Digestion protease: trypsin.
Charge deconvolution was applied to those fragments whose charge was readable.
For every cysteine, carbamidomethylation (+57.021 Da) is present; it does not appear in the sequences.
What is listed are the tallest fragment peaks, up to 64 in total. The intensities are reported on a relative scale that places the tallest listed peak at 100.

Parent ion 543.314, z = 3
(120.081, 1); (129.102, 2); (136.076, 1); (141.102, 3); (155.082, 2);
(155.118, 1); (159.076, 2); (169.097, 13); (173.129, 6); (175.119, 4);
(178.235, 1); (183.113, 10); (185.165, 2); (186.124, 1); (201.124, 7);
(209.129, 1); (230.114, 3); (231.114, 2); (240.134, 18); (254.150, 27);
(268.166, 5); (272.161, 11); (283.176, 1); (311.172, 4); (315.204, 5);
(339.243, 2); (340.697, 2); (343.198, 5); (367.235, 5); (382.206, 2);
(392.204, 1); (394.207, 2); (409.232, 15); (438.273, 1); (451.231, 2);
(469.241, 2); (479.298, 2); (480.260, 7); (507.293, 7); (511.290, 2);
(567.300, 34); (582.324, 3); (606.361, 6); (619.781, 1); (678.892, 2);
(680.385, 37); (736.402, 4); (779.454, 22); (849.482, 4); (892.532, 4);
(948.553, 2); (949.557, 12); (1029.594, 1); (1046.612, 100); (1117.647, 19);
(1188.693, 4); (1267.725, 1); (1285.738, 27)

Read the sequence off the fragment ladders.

The uncharged mass of the precursor at m/z 543.314 (3+) is 1626.920 Da.

Beginning at water plus a proton (19.018), read the y ions from the C-terminus:
y1 175.119: +156.101 = R
y3 409.232: +234.113 = a gap (could be A + Y, or F + S, or H + P, in either order)
y5 567.300: +158.068 = a gap (could be A + S, or G + T, in either order)
y6 680.385: +113.085 = L/I
y7 779.454: +99.069 = V
y8 892.532: +113.078 = L/I
y9 949.557: +57.025 = G
y10 1046.612: +97.055 = P
y11 1117.647: +71.035 = A
y12 1188.693: +71.046 = A
y13 1285.738: +97.045 = P
Subtracting the last y ion from MH+: 342.19 = a gap (could be R + W, in either order)

Beginning at a proton (1.007), read the b ions from the N-terminus:
b2 201.124: +200.117 = a gap (could be L/I + S, or T + V, in either order)
b3 272.161: +71.037 = A
b4 343.198: +71.037 = A
b6 511.290: +168.092 = a gap (could be A + P, in either order)
b7 582.324: +71.034 = A
b9 736.402: +154.078 = a gap (could be G + P, in either order)
b10 849.482: +113.080 = L/I
b11 948.553: +99.071 = V

These singly charged ions give only part of the sequence: (200.117 Da)AAPAAPGLVL(158.068 Da)(234.113 Da)R. I and L are not distinguished.

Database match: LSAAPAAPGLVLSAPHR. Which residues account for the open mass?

LS weighs 200.116, for the gap of 200.117.
SA weighs 158.069, for the gap of 158.068.
PH weighs 234.112, for the gap of 234.113.
Whole peptide: calculated 1626.921 Da, measured 1626.920.

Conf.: 0.99
Identified fragments: 141.102 internal-AP-CO, 155.082 internal-PG, 159.076 internal-SA, 169.097 internal-AP, 173.129 a(2), 175.119 y(1), 183.113 b(2)-H2O, 201.124 b(2), 230.114 internal-SAA, 240.134 internal-AAP, 254.150 b(3)-H2O, 268.166 internal-PGL, 272.161 b(3), 311.172 internal-AAPA, 315.204 a(4), 340.697 y(6)++, 343.198 b(4), 367.235 internal-PGLV, 392.204 y(3)-NH3, 394.207 internal-PAAPG, 409.232 y(3), 507.293 internal-PAAPGL, 511.290 b(6), 567.300 y(5), 582.324 b(7), 678.892 y(14)++, 680.385 y(6), 736.402 b(9), 779.454 y(7), 849.482 b(10), 892.532 y(8), 948.553 b(11), 949.557 y(9), 1029.594 y(10)-NH3, 1046.612 y(10), 1117.647 y(11), 1188.693 y(12), 1267.725 y(13)-H2O, 1285.738 y(13)